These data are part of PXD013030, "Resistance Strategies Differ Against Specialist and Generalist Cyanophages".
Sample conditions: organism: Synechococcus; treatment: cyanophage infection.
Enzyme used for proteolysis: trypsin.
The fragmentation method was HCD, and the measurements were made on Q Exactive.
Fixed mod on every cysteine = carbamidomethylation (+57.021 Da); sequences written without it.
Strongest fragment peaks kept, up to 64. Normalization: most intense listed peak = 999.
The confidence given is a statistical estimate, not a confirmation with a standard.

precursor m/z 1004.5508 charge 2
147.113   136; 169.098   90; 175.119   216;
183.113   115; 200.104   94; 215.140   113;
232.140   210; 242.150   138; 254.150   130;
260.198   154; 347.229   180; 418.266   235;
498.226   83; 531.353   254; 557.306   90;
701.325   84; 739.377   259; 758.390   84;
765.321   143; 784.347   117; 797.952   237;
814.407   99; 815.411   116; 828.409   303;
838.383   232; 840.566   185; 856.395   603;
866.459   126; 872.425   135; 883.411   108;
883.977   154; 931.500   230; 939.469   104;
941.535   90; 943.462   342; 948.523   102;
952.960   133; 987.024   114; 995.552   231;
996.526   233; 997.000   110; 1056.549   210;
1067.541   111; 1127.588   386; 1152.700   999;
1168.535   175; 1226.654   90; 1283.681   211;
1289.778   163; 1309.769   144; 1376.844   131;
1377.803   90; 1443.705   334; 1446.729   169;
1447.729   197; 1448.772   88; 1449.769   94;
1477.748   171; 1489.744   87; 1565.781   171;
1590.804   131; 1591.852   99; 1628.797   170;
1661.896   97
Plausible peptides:
#1 LQGDFASHPSQPLVIASLK: 99%
Modified residues: none
Molecular formula: C91H146N24O27
Backbone bonds with an ion: 9 of 18
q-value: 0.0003
Measured neutral mass: 2007.087 Da
Stretches of unproven order: L1-Q2, G3-D4, F5-H8, P9-Q11, P12-V14
Assignments:
147.113   136 [y1]; 169.098   90 [?]; 175.119   216 [?];
183.113   115 [?]; 200.104   94 [?]; 215.140   113 [?];
232.140   210 [?]; 242.150   138 [b2]; 254.150   130 [?];
260.198   154 [y2]; 347.229   180 [y3]; 418.266   235 [y4];
498.226   83 [?]; 531.353   254 [y5]; 557.306   90 [?];
701.325   84 [b7-H2O]; 739.377   259 [b14^2]; 758.390   84 [?];
765.321   143 [?]; 784.347   117 [?]; 797.952   237 [y15^2];
814.407   99 [?]; 815.411   116 [?]; 828.409   303 [?];
838.383   232 [b8-H2O]; 840.566   185 [?]; 856.395   603 [b8];
866.459   126 [?]; 872.425   135 [?]; 883.411   108 [?];
883.977   154 [y17^2]; 931.500   230 [b18^2]; 939.469   104 [?];
941.535   90 [?]; 943.462   342 [?]; 948.523   102 [?];
952.960   133 [?]; 987.024   114 [?]; 995.552   231 [precursor-H2O^2];
996.526   233 [?]; 997.000   110 [?]; 1056.549   210 [?];
1067.541   111 [?]; 1127.588   386 [?]; 1152.700   999 [y11];
1168.535   175 [b11]; 1226.654   90 [?]; 1283.681   211 [?];
1289.778   163 [?]; 1309.769   144 [?]; 1376.844   131 [?];
1377.803   90 [?]; 1443.705   334 [?]; 1446.729   169 [?];
1447.729   197 [?]; 1448.772   88 [?]; 1449.769   94 [?];
1477.748   171 [b14]; 1489.744   87 [?]; 1565.781   171 [?];
1590.804   131 [?]; 1591.852   99 [?]; 1628.797   170 [?];
1661.896   97 [?]